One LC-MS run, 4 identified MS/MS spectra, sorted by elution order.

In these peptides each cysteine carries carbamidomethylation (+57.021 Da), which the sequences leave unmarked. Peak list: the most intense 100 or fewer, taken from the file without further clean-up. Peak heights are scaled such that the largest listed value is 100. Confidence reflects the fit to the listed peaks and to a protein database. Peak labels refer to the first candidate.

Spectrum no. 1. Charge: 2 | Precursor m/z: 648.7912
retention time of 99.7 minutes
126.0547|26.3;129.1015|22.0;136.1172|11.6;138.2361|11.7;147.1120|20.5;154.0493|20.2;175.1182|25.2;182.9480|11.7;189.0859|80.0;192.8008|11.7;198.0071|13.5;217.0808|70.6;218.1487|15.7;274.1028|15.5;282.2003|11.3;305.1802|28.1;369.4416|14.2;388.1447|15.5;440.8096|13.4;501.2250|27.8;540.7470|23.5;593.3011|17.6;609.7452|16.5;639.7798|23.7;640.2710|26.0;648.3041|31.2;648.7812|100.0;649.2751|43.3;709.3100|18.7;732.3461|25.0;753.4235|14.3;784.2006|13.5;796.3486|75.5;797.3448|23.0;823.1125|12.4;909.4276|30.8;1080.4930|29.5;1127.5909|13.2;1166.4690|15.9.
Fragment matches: 147.1120: y1+; 218.1487: y2+; 305.1802: y3+; 709.3100: y6+; 796.3486: y7+; 909.4276: y8+; 1080.4930: y10+; 540.7470: y10++; 217.0808: b2+; 274.1028: b3+; 388.1447: b4+; 501.2250: b5+; 129.1015: y1-H2O+; 732.3461: y7-CH4SO+; 189.0859: a2+; 639.7798: prec-H2O++; 640.2710: prec-NH3++; 797.3448: y7+ isotope
Candidate peptides:
#1 SEGNLSQM[Oxidation]ESAK (confident, 99%)
PTMs: oxidation on M8 | Order not shown by the fragments: S1-E2, Q7-E9

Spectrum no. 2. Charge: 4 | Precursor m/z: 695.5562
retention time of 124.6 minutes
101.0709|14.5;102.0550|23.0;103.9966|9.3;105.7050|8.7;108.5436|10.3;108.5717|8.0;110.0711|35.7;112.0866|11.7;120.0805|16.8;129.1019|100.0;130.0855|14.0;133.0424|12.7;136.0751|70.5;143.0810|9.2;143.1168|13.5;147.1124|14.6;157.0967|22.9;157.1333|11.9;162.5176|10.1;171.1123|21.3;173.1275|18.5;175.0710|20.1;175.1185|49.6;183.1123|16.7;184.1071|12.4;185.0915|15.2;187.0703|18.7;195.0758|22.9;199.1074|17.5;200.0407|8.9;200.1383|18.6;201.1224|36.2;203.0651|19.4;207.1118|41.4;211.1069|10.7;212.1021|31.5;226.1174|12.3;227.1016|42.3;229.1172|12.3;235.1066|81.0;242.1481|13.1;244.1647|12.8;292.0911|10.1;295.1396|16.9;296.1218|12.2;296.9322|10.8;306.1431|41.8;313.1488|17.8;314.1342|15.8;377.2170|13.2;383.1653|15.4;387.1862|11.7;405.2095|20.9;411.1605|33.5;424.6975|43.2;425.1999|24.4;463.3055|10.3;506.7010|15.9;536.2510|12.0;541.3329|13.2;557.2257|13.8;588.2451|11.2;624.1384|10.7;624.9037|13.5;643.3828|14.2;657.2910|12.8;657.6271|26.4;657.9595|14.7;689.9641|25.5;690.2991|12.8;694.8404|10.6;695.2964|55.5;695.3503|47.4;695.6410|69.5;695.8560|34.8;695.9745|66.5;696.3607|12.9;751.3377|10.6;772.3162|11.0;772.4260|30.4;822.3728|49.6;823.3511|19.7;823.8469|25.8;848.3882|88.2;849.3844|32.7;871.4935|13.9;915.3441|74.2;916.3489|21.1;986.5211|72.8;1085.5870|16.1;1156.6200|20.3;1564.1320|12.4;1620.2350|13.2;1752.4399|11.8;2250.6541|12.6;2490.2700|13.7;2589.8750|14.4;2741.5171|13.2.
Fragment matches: 147.1124: y1+; 405.2095: y4+; 536.2510: y5+; 751.3377: y7+; 848.3882: y8+; 424.6975: y8++; 203.0651: b2+; 411.1605: b4+; 915.3441: b8+; 506.7010: b9++; 772.3162: b14++; 129.1019: y1-H2O+; 130.0855: y1-NH3+; 175.0710: a2+; 383.1653: a4+; 295.1396: internal-PSQ-H2O; 296.1218: internal-PES-H2O; 313.1488: internal-PSQ; 314.1342: internal-PES; 588.2451: internal-PSQMGS; 101.0709: imm Q; 102.0550: imm E; 110.0711: imm H; 136.0751: imm Y; 425.1999: y8++ isotope; 849.3844: y8+ isotope; 916.3489: b8+ isotope
Candidate peptides:
#1 DSAHPEYDPESSIDSSTIPSQMGSNK (fairly confident, 90%)
PTMs: none | Order not shown by the fragments: D1-S2, A3-H4, P5-D8, E10-D14, S15-I18, S20-Q21, G23-N25

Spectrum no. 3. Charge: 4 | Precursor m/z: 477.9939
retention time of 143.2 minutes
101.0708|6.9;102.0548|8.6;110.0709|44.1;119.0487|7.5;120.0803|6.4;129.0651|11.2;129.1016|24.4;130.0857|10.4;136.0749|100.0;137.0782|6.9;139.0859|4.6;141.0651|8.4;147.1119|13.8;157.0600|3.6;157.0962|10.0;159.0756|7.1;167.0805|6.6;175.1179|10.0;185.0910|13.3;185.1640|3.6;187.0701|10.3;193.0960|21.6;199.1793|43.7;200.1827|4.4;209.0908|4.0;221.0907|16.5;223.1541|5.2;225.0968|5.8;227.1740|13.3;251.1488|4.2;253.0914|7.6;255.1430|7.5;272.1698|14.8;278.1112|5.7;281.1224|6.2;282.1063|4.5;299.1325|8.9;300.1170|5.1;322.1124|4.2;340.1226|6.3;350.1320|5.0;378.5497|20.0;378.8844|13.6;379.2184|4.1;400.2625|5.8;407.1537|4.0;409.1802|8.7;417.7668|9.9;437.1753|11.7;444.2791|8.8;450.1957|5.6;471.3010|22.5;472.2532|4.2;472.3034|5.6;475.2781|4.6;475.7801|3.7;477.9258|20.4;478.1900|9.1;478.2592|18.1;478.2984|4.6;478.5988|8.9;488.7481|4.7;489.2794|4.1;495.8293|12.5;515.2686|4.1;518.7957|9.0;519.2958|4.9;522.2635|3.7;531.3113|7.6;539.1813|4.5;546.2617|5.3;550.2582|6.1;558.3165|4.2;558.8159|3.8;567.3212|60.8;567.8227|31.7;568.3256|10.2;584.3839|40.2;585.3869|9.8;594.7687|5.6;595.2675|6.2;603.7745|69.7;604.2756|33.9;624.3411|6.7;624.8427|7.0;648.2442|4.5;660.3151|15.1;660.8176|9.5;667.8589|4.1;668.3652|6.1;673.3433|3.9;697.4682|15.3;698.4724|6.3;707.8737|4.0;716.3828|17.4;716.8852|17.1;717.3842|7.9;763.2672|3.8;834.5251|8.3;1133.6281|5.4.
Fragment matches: 175.1179: y1+; 272.1698: y2+; 400.2625: y3+; 471.3010: y4+; 584.3839: y5+; 697.4682: y6+; 834.5251: y7+; 417.7668: y7++; 475.2781: y8++; 518.7957: y9++; 1133.6281: y10+; 567.3212: y10++; 378.5497: y10+++; 624.3411: y11++; 667.8589: y12++; 716.3828: y13++; 129.0651: b2+; 255.1430: y2-NH3+; 558.3165: y10-H2O++; 707.8737: y13-NH3++; 101.0708: a2+; 157.0962: internal-PS-CO; 159.0756: internal-GE-CO; 167.0805: internal-PS-H2O; 185.0910: internal-PS; 187.0701: internal-GE; 193.0960: internal-GY-CO; 199.1793: internal-II-CO; 221.0907: internal-GY; 223.1541: internal-HI-CO; 225.0968: internal-DH-CO; 227.1740: internal-II; 251.1488: internal-HI; 253.0914: internal-DH; 278.1112: internal-GYG; 281.1224: internal-PSN-H2O; 282.1063: internal-PSD-H2O; 299.1325: internal-PSN; 300.1170: internal-PSD; 322.1124: internal-SDH-H2O; 340.1226: internal-SDH; 350.1320: internal-YGE; 407.1537: internal-GYGE; 437.1753: internal-PSDH; 550.2582: internal-PSDHI; 102.0548: imm E; 110.0709: imm H; 136.0749: imm Y; 137.0782: imm Y isotope; 200.1827: internal-II-CO isotope; 378.8844: y10+++ isotope; 379.2184: y10+++ 2nd isotope; 472.3034: y4+ isotope; 475.7801: y8++ isotope; 519.2958: y9++ isotope; 558.8159: y10-H2O++ isotope; 567.8227: y10++ isotope; 568.3256: y10++ 2nd isotope; 585.3869: y5+ isotope; 624.8427: y11++ isotope; 668.3652: y12++ isotope; 698.4724: y6+ isotope; 716.8852: y13++ isotope; 717.3842: y13++ 2nd isotope
Candidate peptides:
#1 AGYGEPSNPSDHIIAKPR (confident, 99%)
PTMs: none | Order not shown by the fragments: A1-G2, Y3-E5

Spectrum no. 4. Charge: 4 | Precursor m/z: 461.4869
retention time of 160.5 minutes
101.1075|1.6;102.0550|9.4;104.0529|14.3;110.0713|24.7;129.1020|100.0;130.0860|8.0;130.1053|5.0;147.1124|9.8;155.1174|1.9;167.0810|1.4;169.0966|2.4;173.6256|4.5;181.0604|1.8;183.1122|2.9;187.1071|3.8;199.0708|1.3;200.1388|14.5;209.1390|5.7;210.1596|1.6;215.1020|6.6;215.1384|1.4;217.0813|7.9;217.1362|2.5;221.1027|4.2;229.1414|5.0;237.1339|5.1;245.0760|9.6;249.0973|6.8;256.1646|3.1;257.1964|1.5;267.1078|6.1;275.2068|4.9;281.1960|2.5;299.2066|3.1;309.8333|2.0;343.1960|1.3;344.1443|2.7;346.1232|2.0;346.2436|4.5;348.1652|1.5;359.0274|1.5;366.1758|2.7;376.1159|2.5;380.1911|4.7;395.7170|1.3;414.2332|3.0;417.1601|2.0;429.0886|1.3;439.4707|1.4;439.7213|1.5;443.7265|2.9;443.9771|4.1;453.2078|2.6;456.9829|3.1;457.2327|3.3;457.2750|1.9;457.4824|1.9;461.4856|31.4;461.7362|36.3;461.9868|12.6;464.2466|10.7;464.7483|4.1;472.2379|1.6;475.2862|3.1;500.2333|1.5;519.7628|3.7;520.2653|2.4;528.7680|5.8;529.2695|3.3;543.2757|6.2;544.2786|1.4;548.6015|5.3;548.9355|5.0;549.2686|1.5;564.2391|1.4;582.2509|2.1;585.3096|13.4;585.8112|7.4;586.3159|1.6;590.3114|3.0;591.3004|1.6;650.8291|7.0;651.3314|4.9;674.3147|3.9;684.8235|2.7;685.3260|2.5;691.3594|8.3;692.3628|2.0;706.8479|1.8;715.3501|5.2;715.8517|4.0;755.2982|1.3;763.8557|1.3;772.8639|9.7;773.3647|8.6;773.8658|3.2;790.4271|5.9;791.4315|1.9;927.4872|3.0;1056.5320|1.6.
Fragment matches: 147.1124: y1+; 275.2068: y2+; 346.2436: y3+; 173.6256: y3++; 475.2862: y4+; 590.3114: y5+; 691.3594: y6+; 790.4271: y7+; 395.7170: y7++; 927.4872: y8+; 464.2466: y8++; 309.8333: y8+++; 1056.5320: y9+; 528.7680: y9++; 585.3096: y10++; 650.8291: y11++; 715.3501: y12++; 772.8639: y13++; 548.6015: y14+++; 591.3004: y15+++; 443.7265: y15++++; 200.1388: b2+; 299.2066: b3+; 414.2332: b4+; 543.2757: b5+; 674.3147: b6+; 684.8235: b12++; 129.1020: y1-H2O+; 130.0860: y1-NH3+; 257.1964: y2-H2O+; 457.2750: y4-H2O+; 229.1414: y4-H2O++; 519.7628: y9-H2O++; 763.8557: y13-H2O++; 183.1122: b2-NH3+; 281.1960: b3-H2O+; 456.9829: prec-H2O++++; 457.2327: prec-NH3++++; 461.4856: prec++++; 187.1071: internal-VD-CO; 199.0708: internal-TD-H2O; 209.1390: internal-HV-CO; 215.1020: internal-VD; 217.0813: internal-TD; 237.1339: internal-HV; 245.0760: internal-DE; 249.0973: internal-EH-H2O; 267.1078: internal-EH; 343.1960: internal-KVD; 344.1443: internal-VDE; 346.1232: internal-TDE; 348.1652: internal-EHV-H2O; 366.1758: internal-EHV; 376.1159: internal-DEM; 380.1911: internal-LEH; 417.1601: internal-TDEA; 453.2078: internal-HVTD; 472.2379: internal-KVDE; 101.1075: imm K; 102.0550: imm E; 104.0529: imm M; 110.0713: imm H; 130.1053: y1-H2O+ isotope; 443.9771: y15++++ isotope; 457.4824: prec-NH3++++ isotope; 461.7362: prec++++ isotope; 461.9868: prec++++ 2nd isotope; 464.7483: y8++ isotope; 520.2653: y9-H2O++ isotope; 529.2695: y9++ isotope; 544.2786: b5+ isotope; 548.9355: y14+++ isotope; 549.2686: y14+++ 2nd isotope; 585.8112: y10++ isotope; 586.3159: y10++ 2nd isotope; 651.3314: y11++ isotope; 685.3260: b12++ isotope; 692.3628: y6+ isotope; 715.8517: y12++ isotope; 773.3647: y13++ isotope; 773.8658: y13++ 2nd isotope; 791.4315: y7+ isotope
Candidate peptides:
#1 AKVDEMLEHVTDEAKK (confident, 99%)
PTMs: none | Order not shown by the fragments: none

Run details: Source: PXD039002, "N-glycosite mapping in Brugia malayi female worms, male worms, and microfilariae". Source organism: Brugia malayi. Sample conditions: material: whole worms; time: adult male; treatment: PNGase F deglycosylation in 18O water; extract: total tryptic peptides (no enrichment). The sample was digested using trypsin. Note that the instrument was Q Exactive.